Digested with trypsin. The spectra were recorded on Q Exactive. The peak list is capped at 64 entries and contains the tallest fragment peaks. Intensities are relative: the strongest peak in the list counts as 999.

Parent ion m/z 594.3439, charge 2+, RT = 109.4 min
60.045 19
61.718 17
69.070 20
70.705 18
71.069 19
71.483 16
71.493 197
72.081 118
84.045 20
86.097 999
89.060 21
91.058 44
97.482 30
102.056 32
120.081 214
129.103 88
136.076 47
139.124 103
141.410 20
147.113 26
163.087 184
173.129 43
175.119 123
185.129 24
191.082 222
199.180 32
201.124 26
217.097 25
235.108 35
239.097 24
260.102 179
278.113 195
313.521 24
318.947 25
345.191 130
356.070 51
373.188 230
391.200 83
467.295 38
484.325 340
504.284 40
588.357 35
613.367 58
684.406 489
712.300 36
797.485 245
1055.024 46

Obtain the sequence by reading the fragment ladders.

The precursor m/z of 594.3439 at charge 2+ translates to a neutral mass of 1186.673 Da.

y series, C-terminal residue first, counted from water plus a proton (19.018):
y1 175.119: +156.101 = R
y ion 484.325: +309.206 = a gap, not read here
y ion 613.367: +129.042 = E
y ion 684.406: +71.039 = A
y ion 797.485: +113.079 = L/I
From the end of the y ladder to the whole peptide (MH+): 390.20 = a gap, not read here

Stepping through the b ions from the N-terminus, beginning from a proton (1.007):
b1 191.082: +190.075 = F with the terminal +43.01
b2 278.113: +87.031 = S
b3 391.200: +113.087 = L/I
b4 504.284: +113.084 = L/I

Reading, N- to C-terminus: (+43.01)-FSLLAE{309.206}R (unresolved stretches are given as masses). Mass does not tell L from I, so L stands for either.

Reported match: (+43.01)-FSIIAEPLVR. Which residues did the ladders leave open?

PLV accounts for the 309.206 gap (calc. 309.205).
The whole peptide comes to 1186.671 Da, against 1186.673 measured.

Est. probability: 85%
Peak labels: 86.097 -> L/I immonium, 684.406 -> y6, 484.325 -> y4, 797.485 -> y7, 373.188 -> b3-H2O, 191.082 -> b1, 120.081 -> F immonium, 278.113 -> b2, 163.087 -> a1, 260.102 -> b2-H2O, 175.119 -> y1, 72.081 -> V immonium, 391.200 -> b3, 613.367 -> y5, 173.129 -> SI-CO internal, 504.284 -> b4, 467.295 -> y4-NH3, 102.056 -> E immonium, 201.124 -> SI internal, 185.129 -> IA internal, 84.045 -> E-H2O immonium, 60.045 -> S immonium